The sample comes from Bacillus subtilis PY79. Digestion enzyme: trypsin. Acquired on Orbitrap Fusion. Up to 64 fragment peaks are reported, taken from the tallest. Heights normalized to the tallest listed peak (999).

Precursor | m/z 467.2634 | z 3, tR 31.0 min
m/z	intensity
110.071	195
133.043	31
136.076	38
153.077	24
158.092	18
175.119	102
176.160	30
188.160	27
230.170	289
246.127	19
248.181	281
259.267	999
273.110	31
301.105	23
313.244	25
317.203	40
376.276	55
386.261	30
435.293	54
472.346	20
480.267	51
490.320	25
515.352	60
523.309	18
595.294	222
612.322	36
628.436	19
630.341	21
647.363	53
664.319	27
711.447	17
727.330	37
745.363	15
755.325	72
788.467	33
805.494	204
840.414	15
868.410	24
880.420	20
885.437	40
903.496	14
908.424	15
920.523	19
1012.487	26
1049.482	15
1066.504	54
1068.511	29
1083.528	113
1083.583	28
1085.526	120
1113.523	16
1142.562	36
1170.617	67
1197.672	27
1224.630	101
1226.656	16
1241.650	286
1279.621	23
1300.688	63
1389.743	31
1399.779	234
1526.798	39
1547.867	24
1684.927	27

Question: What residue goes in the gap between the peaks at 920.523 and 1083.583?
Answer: The two peaks differ by 163.060; this matches tyrosine (Y), residue mass 163.063.

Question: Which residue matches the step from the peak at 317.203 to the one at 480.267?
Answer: Peak-to-peak difference 163.064; matches tyrosine (Y), residue mass 163.063.

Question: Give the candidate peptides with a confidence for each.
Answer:
#1 [TMT6plex]-SYN[Deamidated]C[Carbamidomethyl]LK[TMT6plex]R - 0.99

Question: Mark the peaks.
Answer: imm(C(cam)) at 133.04; imm(Y) at 136.08; y1-NH3 at 158.09; y1 at 175.12; whole tag at 230.17; b1 at 317.20; b2 at 480.27; y2-NH3 at 515.35; b3 at 595.29; y3-NH3 at 628.44; a4 at 727.33; b4 at 755.33; y4-NH3 at 788.47; y4 at 805.49; a5 at 840.41; b5 at 868.41; y5-NH3 at 903.50; y5 at 920.52; y6 at 1083.58; prec at 1399.78

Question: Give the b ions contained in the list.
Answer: b1, b2, b3, b4 and b5.

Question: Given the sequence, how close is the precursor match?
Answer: Error in ppm: -0.8 (calculated m/z 467.2638).

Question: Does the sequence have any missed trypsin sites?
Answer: 1 (after K6).